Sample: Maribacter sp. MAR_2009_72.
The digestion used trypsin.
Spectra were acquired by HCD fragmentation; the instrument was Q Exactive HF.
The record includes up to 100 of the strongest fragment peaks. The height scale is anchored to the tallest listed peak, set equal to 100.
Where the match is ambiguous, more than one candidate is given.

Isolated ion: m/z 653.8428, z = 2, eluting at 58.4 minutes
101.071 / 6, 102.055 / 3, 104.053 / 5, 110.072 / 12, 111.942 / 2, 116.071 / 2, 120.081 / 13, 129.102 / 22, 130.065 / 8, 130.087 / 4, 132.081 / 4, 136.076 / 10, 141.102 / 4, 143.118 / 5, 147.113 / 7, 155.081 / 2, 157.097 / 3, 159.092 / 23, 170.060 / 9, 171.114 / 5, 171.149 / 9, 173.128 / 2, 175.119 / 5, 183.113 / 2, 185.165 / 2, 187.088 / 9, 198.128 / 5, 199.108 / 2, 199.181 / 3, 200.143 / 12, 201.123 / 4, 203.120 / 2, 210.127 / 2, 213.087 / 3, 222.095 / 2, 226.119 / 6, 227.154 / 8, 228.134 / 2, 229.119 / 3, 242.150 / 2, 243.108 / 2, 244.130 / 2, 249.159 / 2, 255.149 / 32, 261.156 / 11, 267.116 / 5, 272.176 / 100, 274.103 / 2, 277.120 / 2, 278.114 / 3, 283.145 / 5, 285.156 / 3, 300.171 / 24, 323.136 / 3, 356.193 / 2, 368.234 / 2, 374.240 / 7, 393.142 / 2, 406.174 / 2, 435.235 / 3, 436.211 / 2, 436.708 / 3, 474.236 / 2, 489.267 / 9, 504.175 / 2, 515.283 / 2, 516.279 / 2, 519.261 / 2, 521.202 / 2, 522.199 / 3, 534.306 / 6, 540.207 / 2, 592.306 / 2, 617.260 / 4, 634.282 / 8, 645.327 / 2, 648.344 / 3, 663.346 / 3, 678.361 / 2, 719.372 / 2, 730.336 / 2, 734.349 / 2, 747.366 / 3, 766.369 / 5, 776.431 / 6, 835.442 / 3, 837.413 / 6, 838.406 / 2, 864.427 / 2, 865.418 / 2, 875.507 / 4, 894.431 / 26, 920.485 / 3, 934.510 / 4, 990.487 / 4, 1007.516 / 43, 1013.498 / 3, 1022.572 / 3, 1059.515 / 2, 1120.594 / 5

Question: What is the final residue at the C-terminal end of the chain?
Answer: Lysine (K).

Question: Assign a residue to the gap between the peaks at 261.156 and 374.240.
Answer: Gap: 113.084 | Match: leucine or isoleucine (L/I) | Residue mass: 113.084

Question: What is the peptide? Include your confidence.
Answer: WILGANYDINK, 99%

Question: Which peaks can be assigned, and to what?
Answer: 147.113 [y1], 261.156 [y2], 374.240 [y3], 489.267 [y4], 766.369 [y6], 837.413 [y7], 894.431 [y8], 1007.516 [y9], 1120.594 [y10], 300.171 [b2], 129.102 [y1-H2O], 130.087 [y1-NH3], 244.130 [y2-NH3], 990.487 [y9-NH3], 272.176 [a2], 645.327 [p-NH3 2+], 143.118 [internal LG-CO], 171.114 [internal LG], 201.123 [internal DI-CO], 228.134 [internal IN], 229.119 [internal DI], 242.150 [internal LGA], 243.108 [internal GAN], 278.114 [internal NY], 356.193 [internal LGAN], 393.142 [internal NYD], 406.174 [internal GANY], 136.076 [imm Y], 159.092 [imm W]

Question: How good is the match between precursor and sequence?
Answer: Expected m/z 653.8431; deviation -0.5 ppm.

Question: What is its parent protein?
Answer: Iron complex outermembrane recepter protein (SAMN05192545_1577, A0ABY0UEB9, Maribacter dokdonensis), residues 904 to 914; it is shared, with other genes numbering 1.

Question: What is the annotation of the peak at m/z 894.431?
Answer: For m/z 894.431, the assignment is y8: the last 8 residues (GANYDINK), charge 1+.